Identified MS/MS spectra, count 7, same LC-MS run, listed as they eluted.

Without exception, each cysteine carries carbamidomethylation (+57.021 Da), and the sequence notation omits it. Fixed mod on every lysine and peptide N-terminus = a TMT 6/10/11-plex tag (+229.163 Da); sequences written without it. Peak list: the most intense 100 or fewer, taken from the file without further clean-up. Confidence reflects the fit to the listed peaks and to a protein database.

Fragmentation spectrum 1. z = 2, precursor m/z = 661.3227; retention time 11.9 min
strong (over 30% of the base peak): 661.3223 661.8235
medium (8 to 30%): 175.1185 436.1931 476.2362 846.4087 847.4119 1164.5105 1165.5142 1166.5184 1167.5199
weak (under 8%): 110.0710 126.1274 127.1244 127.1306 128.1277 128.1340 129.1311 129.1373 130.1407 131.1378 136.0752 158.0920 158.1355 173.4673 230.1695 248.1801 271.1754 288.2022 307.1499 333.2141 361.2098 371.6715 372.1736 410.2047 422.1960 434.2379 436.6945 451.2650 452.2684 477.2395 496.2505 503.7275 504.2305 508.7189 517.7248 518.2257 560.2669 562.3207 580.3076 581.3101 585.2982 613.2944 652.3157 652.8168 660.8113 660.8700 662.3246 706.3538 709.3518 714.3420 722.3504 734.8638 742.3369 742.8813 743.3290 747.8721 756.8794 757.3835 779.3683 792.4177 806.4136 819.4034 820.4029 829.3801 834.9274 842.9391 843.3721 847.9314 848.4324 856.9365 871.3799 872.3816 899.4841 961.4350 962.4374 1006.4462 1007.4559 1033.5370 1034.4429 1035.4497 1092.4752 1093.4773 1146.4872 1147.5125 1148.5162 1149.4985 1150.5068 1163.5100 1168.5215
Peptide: MDHEEYIR
ID confidence: almost certain, 99%
Not ruled out: none in contention
Explained peaks:
| m/z | ion |
|---|---|
| 661.3223 | parent++ |
| 661.8235 | parent++ M+1 |
| 846.4087 | y6+ |
| 476.2362 | b2+ |
| 436.1931 | b5++ |
| 175.1185 | y1+ |
| 847.4119 | y6+ M+1 |
| 129.1373 | reporter |
| 871.3799 | b5+ |
| 130.1407 | reporter |
| 131.1378 | reporter |
| 517.7248 | b6++ |
| 230.1695 | whole tag |
| 1034.4429 | b6+ |
| 742.3369 | b4+ |
| 451.2650 | y3+ |
| 580.3076 | y4+ |
| 128.1277 | reporter |
| 961.4350 | y7+ |
| 127.1306 | reporter |
| 126.1274 | reporter |
| 127.1244 | reporter |
| 128.1340 | reporter |
| 129.1311 | reporter |
| 652.8168 | parent-H2O++ M+1 |
| 652.3157 | parent-H2O++ |
| 613.2944 | b3+ |
| 662.3246 | parent++ M+2 |
| 436.6945 | b5++ M+1 |
| 518.2257 | b6++ M+1 |
| 371.6715 | b4++ |
| 1035.4497 | b6+ M+1 |
| 1006.4462 | a6+ |
| 872.3816 | b5+ M+1 |
| 361.2098 | b1+ |
| 477.2395 | b2+ M+1 |
| 962.4374 | y7+ M+1 |
| 110.0710 | imm(H) |
| 709.3518 | y5+ |
| 271.1754 | y2-NH3+ |
| 333.2141 | a1+ |
| 288.2022 | y2+ |
| 581.3101 | y4+ M+1 |
| 714.3420 | a4+ |
| 136.0752 | imm(Y) |
| 158.0920 | y1-NH3+ |
| 829.3801 | y6-NH3+ |
| 508.7189 | b6-H2O++ |
| 372.1736 | b4++ M+1 |
| 1007.4559 | a6+ M+1 |
| 434.2379 | y3-NH3+ |
| 585.2982 | a3+ |
| 452.2684 | y3+ M+1 |

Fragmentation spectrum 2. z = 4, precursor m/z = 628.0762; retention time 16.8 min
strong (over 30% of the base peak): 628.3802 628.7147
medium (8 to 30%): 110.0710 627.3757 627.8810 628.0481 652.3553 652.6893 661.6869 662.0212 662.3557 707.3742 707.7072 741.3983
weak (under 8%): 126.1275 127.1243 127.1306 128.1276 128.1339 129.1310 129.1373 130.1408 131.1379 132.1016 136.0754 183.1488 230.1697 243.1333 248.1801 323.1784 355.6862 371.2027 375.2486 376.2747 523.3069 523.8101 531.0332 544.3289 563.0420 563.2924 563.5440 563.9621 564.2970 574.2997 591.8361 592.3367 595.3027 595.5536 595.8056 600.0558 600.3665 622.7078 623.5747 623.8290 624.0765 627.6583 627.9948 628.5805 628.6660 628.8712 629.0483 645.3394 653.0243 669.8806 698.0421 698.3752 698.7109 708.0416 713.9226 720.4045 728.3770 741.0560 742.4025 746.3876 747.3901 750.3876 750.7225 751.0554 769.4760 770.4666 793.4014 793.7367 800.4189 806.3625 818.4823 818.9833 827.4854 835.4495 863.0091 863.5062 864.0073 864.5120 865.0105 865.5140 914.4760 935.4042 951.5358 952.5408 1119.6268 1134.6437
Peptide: DSGRPEYIVTGERPPVHEEL
ID confidence: almost certain, 99%
Not ruled out: none in contention
Explained peaks:
| m/z | ion |
|---|---|
| 661.6869 | b16+++ |
| 662.0212 | b16+++ M+1 |
| 707.3742 | b17+++ |
| 707.7072 | b17+++ M+1 |
| 662.3557 | b16+++ M+2 |
| 110.0710 | imm(H) |
| 708.0416 | b17+++ M+2 |
| 750.7225 | b18+++ M+1 |
| 750.3876 | b18+++ |
| 230.1697 | whole tag |
| 623.8290 | b9++ |
| 563.9621 | b13+++ |
| 128.1339 | reporter |
| 129.1373 | reporter |
| 128.1276 | reporter |
| 127.1306 | reporter |
| 126.1275 | reporter |
| 131.1379 | reporter |
| 243.1333 | y2-H2O+ |
| 751.0554 | b18+++ M+2 |
| 129.1310 | reporter |
| 127.1243 | reporter |
| 130.1408 | reporter |
| 323.1784 | b4++ |
| 623.5747 | parent-H2O++++ |
| 564.2970 | b13+++ M+1 |
| 793.4014 | b19+++ |
| 136.0754 | imm(Y) |
| 132.1016 | y1+ |
| 793.7367 | b19+++ M+1 |
| 574.2997 | b8++ |

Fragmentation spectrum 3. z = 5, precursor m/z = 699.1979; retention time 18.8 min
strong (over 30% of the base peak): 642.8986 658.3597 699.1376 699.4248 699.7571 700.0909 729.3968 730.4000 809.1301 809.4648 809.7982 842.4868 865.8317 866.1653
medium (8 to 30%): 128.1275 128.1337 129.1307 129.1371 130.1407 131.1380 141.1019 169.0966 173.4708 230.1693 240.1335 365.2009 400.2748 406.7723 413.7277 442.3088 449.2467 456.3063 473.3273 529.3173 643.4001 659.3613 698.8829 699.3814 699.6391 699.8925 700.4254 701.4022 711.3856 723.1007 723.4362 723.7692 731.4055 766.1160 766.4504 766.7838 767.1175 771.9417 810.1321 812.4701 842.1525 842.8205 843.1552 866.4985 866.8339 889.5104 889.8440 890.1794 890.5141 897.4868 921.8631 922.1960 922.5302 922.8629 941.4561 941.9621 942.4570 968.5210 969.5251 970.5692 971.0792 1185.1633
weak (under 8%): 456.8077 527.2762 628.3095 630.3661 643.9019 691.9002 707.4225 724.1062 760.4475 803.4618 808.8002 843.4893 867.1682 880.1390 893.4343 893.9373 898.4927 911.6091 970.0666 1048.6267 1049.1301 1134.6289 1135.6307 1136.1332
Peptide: AVEEAPAAVEEAPKVEEPKVEEPK
ID confidence: almost certain, 99%
Not ruled out: none in contention
Explained peaks:
| m/z | ion |
|---|---|
| 729.3968 | b5+ |
| 658.3597 | b4+ |
| 809.4648 | y15+++ M+1 |
| 809.1301 | y15+++ |
| 809.7982 | y15+++ M+2 |
| 842.4868 | y16+++ M+1 |
| 866.1653 | y17+++ M+1 |
| 730.4000 | b5+ M+1 |
| 865.8317 | y17+++ |
| 642.8986 | y7++ |
| 842.8205 | y16+++ M+2 |
| 842.1525 | y16+++ |
| 766.4504 | y14+++ M+1 |
| 766.1160 | y14+++ |
| 922.1960 | y19+++ M+1 |
| 866.4985 | y17+++ M+2 |
| 723.4362 | y13+++ M+1 |
| 889.8440 | y18+++ M+1 |
| 766.7838 | y14+++ M+2 |
| 889.5104 | y18+++ |
| 810.1321 | y15+++ M+3 |
| 968.5210 | b8+ |
| 723.1007 | y13+++ |
| 643.4001 | y7++ M+1 |
| 659.3613 | b4+ M+1 |
| 240.1335 | internal APA |
| 890.1794 | y18+++ M+2 |
| 897.4868 | b7+ |
| 922.5302 | y19+++ M+2 |
| 473.3273 | y2+ |
| 128.1337 | reporter |
| 529.3173 | b3+ |
| 169.0966 | internal AP |
| 129.1307 | reporter |
| 723.7692 | y13+++ M+2 |
| 843.1552 | y16+++ M+3 |
| 890.5141 | y18+++ M+3 |
| 969.5251 | b8+ M+1 |
| 922.8629 | y19+++ M+3 |
| 731.4055 | b5+ M+2 |
| 128.1275 | reporter |
| 866.8339 | y17+++ M+3 |
| 230.1693 | whole tag |
| 921.8631 | y19+++ |
| 141.1019 | internal AP-CO |
| 701.4022 | a5+ |
| 129.1371 | reporter |
| 131.1380 | reporter |
| 812.4701 | y5-H2O+ |
| 767.1175 | y14+++ M+3 |
| 400.2748 | b2+ |
| 771.9417 | y9++ |
| 711.3856 | b5-H2O+ |
| 130.1407 | reporter |
| 898.4927 | b7+ M+1 |
| 1048.6267 | y12++ |
| 630.3661 | a4+ |
| 1049.1301 | y12++ M+1 |
| 643.9019 | y7++ M+2 |
| 707.4225 | y8++ |
| 724.1062 | y13+++ M+3 |

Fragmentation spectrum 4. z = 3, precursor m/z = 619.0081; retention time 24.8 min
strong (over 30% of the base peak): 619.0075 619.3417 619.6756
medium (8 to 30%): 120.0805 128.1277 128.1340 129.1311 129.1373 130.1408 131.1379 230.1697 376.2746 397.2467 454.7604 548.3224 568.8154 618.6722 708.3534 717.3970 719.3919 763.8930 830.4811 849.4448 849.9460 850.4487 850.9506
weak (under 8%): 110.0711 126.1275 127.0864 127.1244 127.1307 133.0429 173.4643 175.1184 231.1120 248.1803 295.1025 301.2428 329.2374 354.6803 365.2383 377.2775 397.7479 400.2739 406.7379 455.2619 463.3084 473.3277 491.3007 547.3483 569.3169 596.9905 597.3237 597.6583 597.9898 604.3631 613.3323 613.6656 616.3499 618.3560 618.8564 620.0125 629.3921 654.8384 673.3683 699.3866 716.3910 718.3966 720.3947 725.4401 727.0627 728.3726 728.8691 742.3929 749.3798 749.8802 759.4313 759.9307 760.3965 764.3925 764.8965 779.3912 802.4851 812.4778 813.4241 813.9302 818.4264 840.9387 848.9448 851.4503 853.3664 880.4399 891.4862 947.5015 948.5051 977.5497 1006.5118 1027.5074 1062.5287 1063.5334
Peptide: VAFGDIDDFNRK
ID confidence: almost certain, 99%
Not ruled out: none in contention
Explained peaks:
| m/z | ion |
|---|---|
| 619.0075 | parent+++ |
| 619.3417 | parent+++ M+1 |
| 619.6756 | parent+++ M+2 |
| 719.3919 | b5+ |
| 397.2467 | y4++ |
| 454.7604 | y5++ |
| 230.1697 | whole tag |
| 568.8154 | y7++ |
| 376.2746 | y1+ |
| 763.8930 | y11++ |
| 120.0805 | imm(F) |
| 129.1311 | reporter |
| 130.1408 | reporter |
| 128.1340 | reporter |
| 128.1277 | reporter |
| 131.1379 | reporter |
| 129.1373 | reporter |
| 569.3169 | y7++ M+1 |
| 1062.5287 | b8+ |
| 947.5015 | b7+ |
| 764.3925 | y11++ M+1 |
| 397.7479 | y4++ M+1 |
| 455.2619 | y5++ M+1 |
| 720.3947 | b5+ M+1 |
| 329.2374 | b1+ |
| 126.1275 | reporter |
| 127.1307 | reporter |
| 400.2739 | b2+ |
| 1063.5334 | b8+ M+1 |
| 127.1244 | reporter |
| 629.3921 | y3-NH3+ |
| 301.2428 | a1+ |
| 948.5051 | b7+ M+1 |
| 764.8965 | y11++ M+2 |
| 728.3726 | y10++ |
| 547.3483 | b3+ |
| 613.6656 | parent-NH3+++ M+1 |
| 604.3631 | b4+ |
| 377.2775 | y1+ M+1 |
| 1006.5118 | y6-NH3+ |
| 620.0125 | parent+++ M+3 |
| 654.8384 | y9++ |
| 728.8691 | y10++ M+1 |
| 613.3323 | parent-NH3+++ |
| 891.4862 | y5-NH3+ |

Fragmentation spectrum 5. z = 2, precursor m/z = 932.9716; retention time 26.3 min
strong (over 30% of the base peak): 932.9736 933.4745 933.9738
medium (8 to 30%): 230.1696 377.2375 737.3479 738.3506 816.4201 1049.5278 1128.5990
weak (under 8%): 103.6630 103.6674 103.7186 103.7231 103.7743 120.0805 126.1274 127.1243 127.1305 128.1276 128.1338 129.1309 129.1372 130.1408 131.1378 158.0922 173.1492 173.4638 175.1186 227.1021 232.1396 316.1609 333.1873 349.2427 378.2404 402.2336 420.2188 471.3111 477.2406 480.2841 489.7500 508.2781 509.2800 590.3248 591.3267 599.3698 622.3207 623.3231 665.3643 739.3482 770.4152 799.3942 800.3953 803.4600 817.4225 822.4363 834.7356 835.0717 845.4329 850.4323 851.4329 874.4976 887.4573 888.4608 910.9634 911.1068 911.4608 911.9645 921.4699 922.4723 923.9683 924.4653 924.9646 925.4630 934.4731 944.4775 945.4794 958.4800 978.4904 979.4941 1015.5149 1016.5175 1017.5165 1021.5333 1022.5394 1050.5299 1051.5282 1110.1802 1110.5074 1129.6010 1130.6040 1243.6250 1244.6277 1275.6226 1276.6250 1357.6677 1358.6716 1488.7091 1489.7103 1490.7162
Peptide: FMNDIAGAPELGSTGR
ID confidence: almost certain, 99%
Not ruled out: none in contention
Explained peaks:
| m/z | ion |
|---|---|
| 933.4745 | parent++ M+1 |
| 932.9736 | parent++ |
| 933.9738 | parent++ M+2 |
| 737.3479 | b4+ |
| 1128.5990 | y12+ |
| 230.1696 | whole tag |
| 1049.5278 | b8+ |
| 377.2375 | b1+ |
| 738.3506 | b4+ M+1 |
| 816.4201 | y8+ |
| 1015.5149 | y11+ |
| 1129.6010 | y12+ M+1 |
| 590.3248 | y6+ |
| 924.9646 | parent-NH3++ M+1 |
| 127.1305 | reporter |
| 128.1338 | reporter |
| 924.4653 | parent-NH3++ |
| 944.4775 | y10+ |
| 126.1274 | reporter |
| 128.1276 | reporter |
| 129.1309 | reporter |
| 978.4904 | b7+ |
| 850.4323 | b5+ |
| 127.1243 | reporter |
| 921.4699 | b6+ |
| 1050.5299 | b8+ M+1 |
| 1016.5175 | y11+ M+1 |
| 508.2781 | b2+ |
| 349.2427 | a1+ |
| 129.1372 | reporter |
| 923.9683 | parent-H2O++ |
| 130.1408 | reporter |
| 945.4794 | y10+ M+1 |
| 1357.6677 | y14+ |
| 817.4225 | y8+ M+1 |
| 131.1378 | reporter |
| 979.4941 | b7+ M+1 |
| 120.0805 | imm(F) |
| 622.3207 | b3+ |
| 925.4630 | parent-NH3++ M+2 |
| 934.4731 | parent++ M+3 |
| 922.4723 | b6+ M+1 |
| 175.1186 | y1+ |
| 1021.5333 | a8+ |
| 1488.7091 | y15+ |
| 851.4329 | b5+ M+1 |
| 1275.6226 | b10+ |
| 1358.6716 | y14+ M+1 |
| 887.4573 | y9+ |
| 1243.6250 | y13+ |
| 1489.7103 | y15+ M+1 |
| 477.2406 | y5+ |
| 799.3942 | y8-NH3+ |
| 1051.5282 | b8+ M+2 |
| 591.3267 | y6+ M+1 |
| 227.1021 | internal PE |
| 1244.6277 | y13+ M+1 |
| 1276.6250 | b10+ M+1 |
| 1130.6040 | y12+ M+2 |
| 739.3482 | b4+ M+2 |
| 378.2404 | b1+ M+1 |
| 480.2841 | a2+ |
| 1022.5394 | a8+ M+1 |
| 158.0922 | y1-NH3+ |
| 420.2188 | y4+ |
| 1017.5165 | y11+ M+2 |
| 800.3953 | y8-NH3+ M+1 |
| 509.2800 | b2+ M+1 |
| 888.4608 | y9+ M+1 |
| 232.1396 | y2+ |
| 1490.7162 | y15+ M+2 |
| 822.4363 | a5+ |
| 333.1873 | y3+ |
| 623.3231 | b3+ M+1 |
| 316.1609 | y3-NH3+ |

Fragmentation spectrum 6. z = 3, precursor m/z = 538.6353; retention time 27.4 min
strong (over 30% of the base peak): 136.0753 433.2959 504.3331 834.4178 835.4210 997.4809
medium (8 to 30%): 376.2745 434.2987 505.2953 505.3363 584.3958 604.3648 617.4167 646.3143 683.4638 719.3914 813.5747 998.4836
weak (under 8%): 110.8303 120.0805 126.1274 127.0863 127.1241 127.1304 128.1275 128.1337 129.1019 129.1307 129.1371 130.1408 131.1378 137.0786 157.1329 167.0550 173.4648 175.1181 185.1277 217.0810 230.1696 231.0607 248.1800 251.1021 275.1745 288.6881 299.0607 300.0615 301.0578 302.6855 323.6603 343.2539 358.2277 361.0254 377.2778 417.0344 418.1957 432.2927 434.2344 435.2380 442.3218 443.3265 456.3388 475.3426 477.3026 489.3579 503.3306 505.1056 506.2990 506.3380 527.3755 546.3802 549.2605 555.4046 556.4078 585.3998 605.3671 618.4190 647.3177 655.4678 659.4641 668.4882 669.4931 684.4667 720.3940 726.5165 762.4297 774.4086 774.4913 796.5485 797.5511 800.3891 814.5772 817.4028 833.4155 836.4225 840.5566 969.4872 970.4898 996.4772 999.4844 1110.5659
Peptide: QFVDDYLAGK
ID confidence: almost certain, 99%
Not ruled out: none in contention
Explained peaks:
| m/z | ion |
|---|---|
| 834.4178 | b5+ |
| 504.3331 | y3+ |
| 433.2959 | y2+ |
| 997.4809 | b6+ |
| 136.0753 | imm(Y) |
| 835.4210 | b5+ M+1 |
| 998.4836 | b6+ M+1 |
| 505.3363 | y3+ M+1 |
| 505.2953 | b2+ |
| 617.4167 | y4+ |
| 376.2745 | y1+ |
| 604.3648 | b3+ |
| 719.3914 | b4+ |
| 434.2987 | y2+ M+1 |
| 969.4872 | a6+ |
| 230.1696 | whole tag |
| 127.1241 | reporter |
| 127.1304 | reporter |
| 126.1274 | reporter |
| 836.4225 | b5+ M+2 |
| 358.2277 | b1+ |
| 999.4844 | b6+ M+2 |
| 970.4898 | a6+ M+1 |
| 128.1337 | reporter |
| 128.1275 | reporter |
| 129.1371 | reporter |
| 129.1307 | reporter |
| 120.0805 | imm(F) |
| 137.0786 | imm(Y) M+1 |
| 618.4190 | y4+ M+1 |
| 131.1378 | reporter |
| 720.3940 | b4+ M+1 |
| 605.3671 | b3+ M+1 |
| 231.0607 | internal DD |
| 506.2990 | b2+ M+1 |
| 1110.5659 | b7+ |
| 130.1408 | reporter |
| 157.1329 | internal LA-CO |
| 377.2778 | y1+ M+1 |
| 477.3026 | a2+ |
| 185.1277 | internal LA |
| 506.3380 | y3+ M+2 |

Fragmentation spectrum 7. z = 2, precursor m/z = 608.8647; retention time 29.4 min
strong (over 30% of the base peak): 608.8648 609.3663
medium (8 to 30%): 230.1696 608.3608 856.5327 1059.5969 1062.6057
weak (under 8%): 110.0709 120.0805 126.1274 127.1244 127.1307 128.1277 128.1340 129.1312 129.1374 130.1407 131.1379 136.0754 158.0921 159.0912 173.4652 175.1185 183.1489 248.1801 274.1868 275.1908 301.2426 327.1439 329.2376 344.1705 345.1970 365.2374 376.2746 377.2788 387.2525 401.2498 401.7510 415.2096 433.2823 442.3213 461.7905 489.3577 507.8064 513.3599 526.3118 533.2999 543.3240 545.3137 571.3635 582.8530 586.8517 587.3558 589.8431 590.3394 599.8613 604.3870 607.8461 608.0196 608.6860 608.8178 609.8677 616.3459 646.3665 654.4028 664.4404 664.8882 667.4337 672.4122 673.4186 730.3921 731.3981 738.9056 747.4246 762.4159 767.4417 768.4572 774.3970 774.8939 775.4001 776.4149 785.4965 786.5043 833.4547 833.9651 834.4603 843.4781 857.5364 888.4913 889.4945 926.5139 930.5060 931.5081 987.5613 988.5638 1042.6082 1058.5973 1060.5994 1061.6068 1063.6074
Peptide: VLETLAWR
ID confidence: almost certain, 99%
Not ruled out: none in contention
Explained peaks:
| m/z | ion |
|---|---|
| 608.8648 | parent++ |
| 609.3663 | parent++ M+1 |
| 856.5327 | b6+ |
| 230.1696 | whole tag |
| 888.4913 | y7+ |
| 175.1185 | y1+ |
| 130.1407 | reporter |
| 127.1307 | reporter |
| 126.1274 | reporter |
| 129.1374 | reporter |
| 127.1244 | reporter |
| 785.4965 | b5+ |
| 131.1379 | reporter |
| 159.0912 | imm(W) |
| 672.4122 | b4+ |
| 329.2376 | b1+ |
| 128.1277 | reporter |
| 128.1340 | reporter |
| 129.1312 | reporter |
| 646.3665 | y5+ |
| 889.4945 | y7+ M+1 |
| 857.5364 | b6+ M+1 |
| 571.3635 | b3+ |
| 344.1705 | y2-NH3+ |
| 442.3213 | b2+ |
| 609.8677 | parent++ M+2 |
| 301.2426 | a1+ |
| 545.3137 | y4+ |
| 786.5043 | b5+ M+1 |
| 1042.6082 | b7+ |
| 158.0921 | y1-NH3+ |
| 599.8613 | parent-H2O++ |
| 673.4186 | b4+ M+1 |
| 654.4028 | b4-H2O+ |
| 415.2096 | y3-NH3+ |

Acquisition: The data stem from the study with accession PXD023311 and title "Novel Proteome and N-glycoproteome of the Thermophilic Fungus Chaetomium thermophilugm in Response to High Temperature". Taxonomy: Thermochaetoides thermophila. Sample details: strain: CGMCC 3.17990; material: mycelium; medium: CCM medium; time: 3 days growth; temperature: 30, 50 and 55 °C mixed in one TMT set; fraction: 3. The proteins underwent trypsin digestion. The instrument was Q Exactive Plus, and the fragmentation method was HCD.